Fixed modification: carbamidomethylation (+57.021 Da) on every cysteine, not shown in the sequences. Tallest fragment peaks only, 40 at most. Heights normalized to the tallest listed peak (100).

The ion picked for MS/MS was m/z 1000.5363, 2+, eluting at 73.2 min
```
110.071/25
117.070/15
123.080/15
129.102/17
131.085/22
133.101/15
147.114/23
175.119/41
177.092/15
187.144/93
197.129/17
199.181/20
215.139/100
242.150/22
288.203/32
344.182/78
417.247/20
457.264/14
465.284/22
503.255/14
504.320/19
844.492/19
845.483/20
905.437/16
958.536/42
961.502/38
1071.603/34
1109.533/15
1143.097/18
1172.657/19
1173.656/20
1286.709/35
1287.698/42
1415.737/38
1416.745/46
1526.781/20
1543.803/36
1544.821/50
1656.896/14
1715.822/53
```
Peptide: TIEIQENTLNSNLLEIR
ID confidence: 99%
Modifications: none | Formula: C85H146N24O31 | Monoisotopic mass: 1999.0586 Da | Share of listed intensity explained: 61% | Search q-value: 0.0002 | From protein: Desmoglein-1 (DSG1, Q02413) | Organism: Homo sapiens | Cleavage: one end was not made by the enzyme
Fragment annotation: b2 (215.139), a2 (187.144), b3 (344.182), y12 isotope (1416.745), y8 (958.536), y1 (175.119), y12 (1415.737), y13 (1543.803), y11 (1286.709), y9 (1071.603), y2 (288.203), internal IQ (242.150), y13-NH3 (1526.781), y3 (417.247), y10 isotope (1173.656), y10 (1172.657), y7 (844.492), b2-H2O (197.129), b4 (457.264), y14 (1656.896)

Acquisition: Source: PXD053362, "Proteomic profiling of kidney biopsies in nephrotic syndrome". Taxon: Homo sapiens. Kidney biopsies from children and adults with idiopathic nephrotic syndrome, classified as minimal change disease or focal segmental glomerulosclerosis across three age groups, were laser-microdissected into glomeruli and tubulointerstitium and analysed by label-free proteomics. The aim was to find proteomic patterns related to histological pattern and age. Experimental condition: material: laser-microdissected kidney biopsy tissue (FFPE); clinical group: idiopathic nephrotic syndrome. Peptides were generated by digestion with trypsin. Instrument: Orbitrap Exploris 480 (fragmentation by HCD).